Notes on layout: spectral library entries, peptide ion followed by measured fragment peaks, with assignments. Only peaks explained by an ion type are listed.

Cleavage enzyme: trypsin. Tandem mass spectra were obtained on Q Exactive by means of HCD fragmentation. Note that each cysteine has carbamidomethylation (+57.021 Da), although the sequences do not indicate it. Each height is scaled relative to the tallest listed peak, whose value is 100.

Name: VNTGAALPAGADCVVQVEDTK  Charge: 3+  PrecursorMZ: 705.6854
101.072 15 [immonium Q]; 129.102 14 [y1-H2O+]; 133.043 13 [immonium C(cam)];
147.113 15 [y1+]; 214.117 19 [b2+]; 226.119 23 [internal PAG];
230.115 12 [internal TGA]; 248.160 43 [y2+]; 327.205 12 [internal VVQ];
344.153 15 [internal NTGA]; 363.189 22 [y3+]; 412.181 38 [internal PAGAD];
474.216 12 [y4-H2O+]; 492.232 32 [y4+]; 496.250 14 [b6-H2O+];
497.242 18 [b6-NH3+]; 591.298 40 [y5+]; 609.337 30 [b7-H2O+];
610.320 34 [b7-NH3+]; 627.343 25 [b7+]; 701.343 18 [y6-H2O+];
702.329 21 [y6-NH3+]; 719.357 53 [y6+]; 744.851 24 [y14++];
745.352 27 [y14++ M+1]; 818.430 100 [y7+]; 917.491 28 [y8+];
1077.521 16 [y9+]; 1192.557 19 [y10+]; 1320.622 15 [y12+];
1488.690 15 [y14+]
Assignment confidence: confident, 99%

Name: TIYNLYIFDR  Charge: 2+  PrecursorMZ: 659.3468
120.081 8 [immonium F]; 136.076 33 [immonium Y]; 175.119 28 [y1+];
187.144 100 [a2+]; 215.140 33 [b2+]; 278.114 14 [internal YN];
391.196 10 [internal IYN]; 437.219 7 [y3+]; 550.301 19 [y4+];
713.362 32 [y5+]; 826.448 17 [y6+]; 940.485 25 [y7+];
1103.554 51 [y8+]
Assignment confidence: confident, 99%